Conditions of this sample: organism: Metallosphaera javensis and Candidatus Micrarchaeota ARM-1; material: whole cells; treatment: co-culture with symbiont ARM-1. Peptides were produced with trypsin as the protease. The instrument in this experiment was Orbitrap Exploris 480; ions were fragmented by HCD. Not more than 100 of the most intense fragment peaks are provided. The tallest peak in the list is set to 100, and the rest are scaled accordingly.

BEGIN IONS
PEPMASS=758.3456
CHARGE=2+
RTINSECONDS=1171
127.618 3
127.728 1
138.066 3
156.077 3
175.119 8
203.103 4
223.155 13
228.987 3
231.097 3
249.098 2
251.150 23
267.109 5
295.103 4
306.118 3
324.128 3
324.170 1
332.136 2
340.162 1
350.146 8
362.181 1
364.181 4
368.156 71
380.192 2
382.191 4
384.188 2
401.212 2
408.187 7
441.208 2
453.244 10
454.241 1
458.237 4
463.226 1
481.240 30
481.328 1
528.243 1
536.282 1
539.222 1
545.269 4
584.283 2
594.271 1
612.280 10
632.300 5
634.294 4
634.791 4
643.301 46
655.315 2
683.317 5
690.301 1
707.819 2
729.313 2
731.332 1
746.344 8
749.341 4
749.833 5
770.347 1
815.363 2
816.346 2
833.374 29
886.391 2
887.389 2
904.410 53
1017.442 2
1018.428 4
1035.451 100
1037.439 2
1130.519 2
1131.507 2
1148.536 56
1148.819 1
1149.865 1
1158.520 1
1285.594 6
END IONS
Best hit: TEHLMASNSSGPER
Certainty: 99%
Lower-ranked matches: nothing close
Backbone bonds with an ion: 12 of 13
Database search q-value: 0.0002
Measured neutral mass: 1514.677 Da
Residues whose order the peaks leave open: P12-E13
Peak labels: y1 at 175.119; y3 at 401.212; y4 at 458.237; y5 at 545.269; y6 at 632.300; y7 at 746.344; y8 at 833.374; y9 at 904.410; y10 at 1035.451; y11 at 1148.536; y12 at 1285.594; y12^2 at 643.301; y13^2 at 707.819; b2 at 231.097; b3 at 368.156; b4 at 481.240; b5 at 612.280; b6 at 683.317; b7 at 770.347; y3-NH3 at 384.188; y4-NH3 at 441.208; y5-NH3 at 528.243; y7-NH3 at 729.313; y8-H2O at 815.363; y8-NH3 at 816.346; y8-H2O^2 at 408.187; y9-NH3 at 887.389; y10-H2O at 1017.442; y10-NH3 at 1018.428; y11-H2O at 1130.519; y11-NH3 at 1131.507; y12-H2O^2 at 634.294; y12-NH3^2 at 634.791; b3-H2O at 350.146; b4-H2O at 463.226; b5-H2O at 594.271; a2 at 203.103; a3 at 340.162; a4 at 453.244; a5 at 584.283; precursor-H2O^2 at 749.341; precursor-NH3^2 at 749.833; internal-HL-CO at 223.155; internal-EH-H2O at 249.098; internal-HL at 251.150; internal-EH at 267.109; internal-EHL-H2O at 362.181; internal-EHL at 380.192; internal-HLM at 382.191